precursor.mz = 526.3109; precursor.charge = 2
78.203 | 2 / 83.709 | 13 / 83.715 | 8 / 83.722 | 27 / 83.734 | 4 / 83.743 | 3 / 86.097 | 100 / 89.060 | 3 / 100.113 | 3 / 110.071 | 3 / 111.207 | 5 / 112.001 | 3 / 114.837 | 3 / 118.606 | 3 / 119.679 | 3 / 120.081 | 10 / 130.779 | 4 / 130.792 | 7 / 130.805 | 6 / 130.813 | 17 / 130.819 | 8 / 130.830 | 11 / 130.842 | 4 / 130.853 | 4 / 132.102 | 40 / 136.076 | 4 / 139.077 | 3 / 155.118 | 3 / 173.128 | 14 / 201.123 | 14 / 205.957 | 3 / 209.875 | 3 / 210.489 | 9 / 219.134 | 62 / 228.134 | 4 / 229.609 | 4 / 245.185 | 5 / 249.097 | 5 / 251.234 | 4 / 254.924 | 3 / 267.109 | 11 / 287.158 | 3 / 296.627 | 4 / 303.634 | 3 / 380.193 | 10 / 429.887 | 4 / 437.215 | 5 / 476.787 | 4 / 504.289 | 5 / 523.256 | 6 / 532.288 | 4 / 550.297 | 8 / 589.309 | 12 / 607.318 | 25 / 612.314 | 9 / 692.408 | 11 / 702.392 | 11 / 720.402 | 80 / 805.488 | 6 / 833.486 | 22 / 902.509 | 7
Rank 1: EHIGIGLLSL
Match confidence: 99%
Modified residues: none; Formula: C48H82N12O14; Monoisotopic mass: 1050.6073 Da; Explained intensity: 65%; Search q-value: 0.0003; Neutral mass: 1050.607 Da
Assignments: 132.102 -> y1, 219.134 -> y2, 267.109 -> b2, 380.193 -> b3, 437.215 -> b4, 550.297 -> b5, 607.318 -> b6, 720.402 -> b7, 833.486 -> b8, 201.123 -> y2-H2O, 249.097 -> b2-H2O, 532.288 -> b5-H2O, 589.309 -> b6-H2O, 702.392 -> b7-H2O, 902.509 -> b9-H2O, 692.408 -> a7, 805.488 -> a8, 228.134 -> internal-GIG, 86.097 -> L/I immonium, 110.071 -> H immonium

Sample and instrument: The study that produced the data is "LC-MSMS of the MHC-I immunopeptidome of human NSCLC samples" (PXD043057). Biological source: Homo sapiens. Sample details: material: lung tumor tissue; clinical group: non-small cell lung carcinoma; extract: MHC class I immunoprecipitation (W6/32), eluted peptides. There was no protease digestion in this experiment. The instrument was orbitrap.